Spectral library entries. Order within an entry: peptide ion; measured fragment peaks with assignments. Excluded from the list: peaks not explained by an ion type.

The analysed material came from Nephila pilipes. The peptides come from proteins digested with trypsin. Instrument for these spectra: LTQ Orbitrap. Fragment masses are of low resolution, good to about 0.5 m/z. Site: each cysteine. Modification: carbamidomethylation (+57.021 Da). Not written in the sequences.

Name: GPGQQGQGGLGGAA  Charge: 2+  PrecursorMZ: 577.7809
275.06 15 y4
340.22 21 b4
445.26 10 y6
468.18 37 b5
502.34 83 y7
568.77 100 p-H2O^2+
635.28 30 b7-H2O
653.24 67 b7
687.20 46 y9
692.39 4 b8-H2O
710.35 5 b8
815.44 27 y10
862.54 13 b10-H2O
880.45 59 b10
937.45 16 b11
994.38 12 b12
Reliability: high, 99%

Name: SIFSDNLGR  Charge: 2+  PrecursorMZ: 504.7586
173.12 15 a2
201.14 11 b2
232.20 5 y2
348.12 4 b3
404.66 28 y7^2+
435.16 2 b4
459.35 3 y4
495.70 14 p-H2O^2+
574.26 8 y5
661.24 29 y6
790.38 2 y7-H2O
808.38 100 y7
809.46 6 y7 M+1
Reliability: high, 99%

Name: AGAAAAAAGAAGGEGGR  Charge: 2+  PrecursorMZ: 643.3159
232.07 5 y2
289.32 15 y3
385.32 13 a6
413.24 13 b6
418.41 9 y4
475.30 49 y5
484.12 37 b7
527.30 9 a8
532.43 100 y6
537.19 15 b8-H2O
555.15 54 b8
594.46 18 b9-H2O
603.30 73 y7
604.12 16 y7 M+1
634.08 33 p-H2O^2+
656.24 10 y8-H2O
665.29 13 b10-H2O
674.24 21 y8
683.36 46 b10
731.40 83 y9
754.28 72 b11
784.47 8 y10-H2O
793.51 9 b12-H2O
802.44 40 y10
811.39 36 b12
868.49 12 b13
873.50 17 y11
944.50 13 y12
1054.47 10 b15
Reliability: high, 99%

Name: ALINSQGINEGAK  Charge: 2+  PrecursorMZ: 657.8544
275.17 8 y3
404.31 16 y4
500.37 20 y10-H2O^2+ or y5-H2O
509.31 8 y10^2+
518.22 60 y5
565.85 85 y11^2+
609.45 24 b6-H2O
622.23 27 y12^2+
627.33 35 b6
631.40 16 y6
648.97 82 p-H2O^2+
684.36 7 b7
688.28 100 y7
780.46 23 b8-NH3
797.26 27 b8
798.35 9 b8 M+1
816.47 38 y8
903.39 52 y9
999.54 8 y10-H2O
1000.47 16 y10-NH3
1017.49 100 y10
1040.52 18 b10
1130.48 22 y11
1168.52 12 b12
Reliability: high, 99%